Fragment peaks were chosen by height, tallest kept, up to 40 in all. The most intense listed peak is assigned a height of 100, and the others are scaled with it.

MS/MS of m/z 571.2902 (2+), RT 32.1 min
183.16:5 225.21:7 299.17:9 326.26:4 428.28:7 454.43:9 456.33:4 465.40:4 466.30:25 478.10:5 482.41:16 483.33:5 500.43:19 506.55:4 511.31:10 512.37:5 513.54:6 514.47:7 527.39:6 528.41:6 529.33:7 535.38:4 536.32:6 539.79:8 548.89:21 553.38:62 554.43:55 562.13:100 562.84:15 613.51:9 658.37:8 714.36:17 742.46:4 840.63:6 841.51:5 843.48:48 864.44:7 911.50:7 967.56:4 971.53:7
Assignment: [Carbamidomethyl]-IQETFPGHR
Confidence: 70%
Peak labels:
183.16 5 n/a
225.21 7 n/a
299.17 9 b2
326.26 4 n/a
428.28 7 b3
454.43 9 n/a
456.33 4 n/a
465.40 4 n/a
466.30 25 y4
478.10 5 n/a
482.41 16 n/a
483.33 5 n/a
500.43 19 n/a
506.55 4 n/a
511.31 10 b4-18
512.37 5 n/a
513.54 6 n/a
514.47 7 n/a
527.39 6 n/a
528.41 6 n/a
529.33 7 b4
535.38 4 n/a
536.32 6 n/a
539.79 8 n/a
548.89 21 n/a
553.38 62 n/a
554.43 55 n/a
562.13 100 p-18^2
562.84 15 n/a
613.51 9 y5
658.37 8 b5-18
714.36 17 y6
742.46 4 n/a
840.63 6 n/a
841.51 5 n/a
843.48 48 y7
864.44 7 n/a
911.50 7 n/a
967.56 4 b8
971.53 7 y8

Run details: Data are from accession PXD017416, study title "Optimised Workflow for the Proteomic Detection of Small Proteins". The sample was sourced from Bacillus subtilis subsp. subtilis str. 168. Experimental condition: strain: 168 trp+; material: cells; extract: trypsin digest; method: LTQ Orbitrap Elite, CID. Proteolysis: trypsin. Fragmentation = CID. The fragment scans are low resolution (about ±0.5 m/z).